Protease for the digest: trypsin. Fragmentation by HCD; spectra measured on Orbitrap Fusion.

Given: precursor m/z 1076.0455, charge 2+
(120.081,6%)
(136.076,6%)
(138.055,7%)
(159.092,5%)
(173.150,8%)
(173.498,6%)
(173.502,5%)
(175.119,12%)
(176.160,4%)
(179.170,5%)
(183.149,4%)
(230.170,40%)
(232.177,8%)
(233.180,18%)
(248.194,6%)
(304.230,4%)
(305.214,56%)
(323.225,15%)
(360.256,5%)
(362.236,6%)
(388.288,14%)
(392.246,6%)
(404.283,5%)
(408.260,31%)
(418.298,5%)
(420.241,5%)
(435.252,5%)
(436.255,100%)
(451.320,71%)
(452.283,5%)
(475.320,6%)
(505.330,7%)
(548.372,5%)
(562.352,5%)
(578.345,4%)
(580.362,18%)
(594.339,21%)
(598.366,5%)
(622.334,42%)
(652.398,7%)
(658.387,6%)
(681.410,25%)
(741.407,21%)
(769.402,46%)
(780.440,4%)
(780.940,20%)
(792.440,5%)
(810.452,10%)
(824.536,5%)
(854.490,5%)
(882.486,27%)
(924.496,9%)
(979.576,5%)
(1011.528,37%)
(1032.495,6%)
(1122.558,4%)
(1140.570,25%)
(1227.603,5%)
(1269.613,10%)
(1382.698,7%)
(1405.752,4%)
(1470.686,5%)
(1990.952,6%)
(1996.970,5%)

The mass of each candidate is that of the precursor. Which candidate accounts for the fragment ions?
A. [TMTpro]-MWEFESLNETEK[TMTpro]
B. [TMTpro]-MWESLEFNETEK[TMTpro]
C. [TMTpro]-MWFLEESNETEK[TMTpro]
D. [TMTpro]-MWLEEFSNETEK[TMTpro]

Answer: C
b and y ions with a match: 9 for A, 9 for B, 15 for C and 11 for D.

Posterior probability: 99%
What each peak is: F immonium = 120.081, W immonium = 159.092, whole tag = 305.214, a1 = 408.260, b1 = 436.255, y1 = 451.320, y2-H2O = 562.352, y2 = 580.362, a2 = 594.339, b2 = 622.334, y3 = 681.410, a3 = 741.407, b3 = 769.402, y4-H2O = 792.440, y4 = 810.452, a4 = 854.490, b4 = 882.486, y5 = 924.496, b5 = 1011.528, b6-H2O = 1122.558, b6 = 1140.570, b7 = 1227.603, y8 = 1269.613, y9 = 1382.698, b9 = 1470.686